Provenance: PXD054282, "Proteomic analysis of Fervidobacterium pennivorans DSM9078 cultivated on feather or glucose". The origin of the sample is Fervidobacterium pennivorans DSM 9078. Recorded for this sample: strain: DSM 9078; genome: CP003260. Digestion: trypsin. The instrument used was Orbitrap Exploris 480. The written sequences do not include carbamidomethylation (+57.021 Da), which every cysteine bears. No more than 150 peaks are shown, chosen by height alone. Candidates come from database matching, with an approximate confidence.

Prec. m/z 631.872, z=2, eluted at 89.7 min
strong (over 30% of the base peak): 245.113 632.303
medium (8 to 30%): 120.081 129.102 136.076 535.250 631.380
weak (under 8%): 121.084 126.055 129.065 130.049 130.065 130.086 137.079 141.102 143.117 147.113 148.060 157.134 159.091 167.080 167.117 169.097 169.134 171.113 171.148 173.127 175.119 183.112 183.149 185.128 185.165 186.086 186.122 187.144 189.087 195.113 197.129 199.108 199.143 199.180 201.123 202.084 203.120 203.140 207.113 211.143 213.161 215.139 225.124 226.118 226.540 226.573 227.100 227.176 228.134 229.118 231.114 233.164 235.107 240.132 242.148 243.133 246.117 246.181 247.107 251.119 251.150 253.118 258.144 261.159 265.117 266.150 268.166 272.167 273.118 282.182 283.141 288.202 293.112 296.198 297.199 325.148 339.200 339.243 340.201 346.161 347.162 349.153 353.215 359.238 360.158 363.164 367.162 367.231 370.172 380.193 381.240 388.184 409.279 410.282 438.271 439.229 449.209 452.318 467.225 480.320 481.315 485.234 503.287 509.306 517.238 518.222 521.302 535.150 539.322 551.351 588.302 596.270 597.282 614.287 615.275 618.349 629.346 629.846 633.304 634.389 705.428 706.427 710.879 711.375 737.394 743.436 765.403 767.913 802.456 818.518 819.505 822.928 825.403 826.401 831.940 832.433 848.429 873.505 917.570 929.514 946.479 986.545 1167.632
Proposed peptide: APVVLPQIVTPE - 0.99
Modified residues: none
Molecular formula: C59H99N13O17
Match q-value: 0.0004
Protein match: L-lysine 2,3-aminomutase (Ferpe_0541, H9UAY6)
Species: Fervidobacterium pennivorans
Precursor neutral mass: 1261.729 Da
Specificity: one end was not made by the enzyme
Identified fragments: y1-H2O 130.05; a2 141.10; y1 148.06; b2 169.10; y2-H2O 227.10; y2 245.11; y2+i 246.12; b3 268.17; int. PVV 296.20; int. PVV+i 297.20; int. LPQ 339.20; int. LPQ+i 340.20; y3 346.16; y3+i 347.16; b4 367.23; int. PVVL 409.28; int. PVVL+i 410.28; int. VLPQ 438.27; b5 480.32; int. PQIVT 539.32; int. PVVLPQ 634.39; b7 705.43; b7+i 706.43; y7-H2O 765.40; b8 818.52; b9 917.57